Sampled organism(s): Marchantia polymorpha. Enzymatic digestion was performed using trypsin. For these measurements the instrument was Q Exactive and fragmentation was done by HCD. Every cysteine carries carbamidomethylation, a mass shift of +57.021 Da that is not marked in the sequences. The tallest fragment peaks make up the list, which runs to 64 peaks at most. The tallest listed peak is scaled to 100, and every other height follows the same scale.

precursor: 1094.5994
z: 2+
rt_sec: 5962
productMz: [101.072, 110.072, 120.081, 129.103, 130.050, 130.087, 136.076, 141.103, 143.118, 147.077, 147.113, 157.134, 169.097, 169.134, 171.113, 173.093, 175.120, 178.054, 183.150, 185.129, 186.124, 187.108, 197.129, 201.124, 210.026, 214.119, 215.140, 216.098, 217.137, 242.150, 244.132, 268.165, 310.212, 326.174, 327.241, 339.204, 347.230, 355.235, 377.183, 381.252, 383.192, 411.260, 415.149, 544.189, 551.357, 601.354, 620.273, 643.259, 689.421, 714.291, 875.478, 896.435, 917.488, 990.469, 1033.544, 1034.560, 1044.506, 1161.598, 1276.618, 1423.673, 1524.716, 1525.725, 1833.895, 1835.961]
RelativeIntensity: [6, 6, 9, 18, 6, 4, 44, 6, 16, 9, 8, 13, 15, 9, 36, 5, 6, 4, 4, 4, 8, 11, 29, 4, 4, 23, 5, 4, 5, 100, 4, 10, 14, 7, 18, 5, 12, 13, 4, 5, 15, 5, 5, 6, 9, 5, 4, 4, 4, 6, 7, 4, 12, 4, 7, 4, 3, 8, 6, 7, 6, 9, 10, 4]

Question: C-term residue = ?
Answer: It is lysine (K).

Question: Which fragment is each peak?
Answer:
- 101.072: Q immonium
- 120.081: F immonium
- 129.103: y1-H2O
- 130.087: y1-NH3
- 143.118: a2
- 147.113: y1
- 171.113: b2
- 216.098: int(GAS)
- 242.150: b3
- 310.212: int(IPV)
- 327.241: a4
- 347.230: y3
- 355.235: b4
- 381.252: int(VAIP)
- 411.260: int(PVIT)
- 551.357: b6
- 689.421: y6
- 875.478: y8
- 917.488: y18++
- 1033.544: y10

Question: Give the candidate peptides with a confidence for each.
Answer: AVAIPVITFDGASAGEQTISLK
P(correct): 99%

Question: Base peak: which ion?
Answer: m/z 242.150 is identified as b3, representing the first 3 residues (AVA), charge 1+.

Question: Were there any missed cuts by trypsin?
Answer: No.

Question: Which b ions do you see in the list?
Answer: b2, b3, b4 and b6.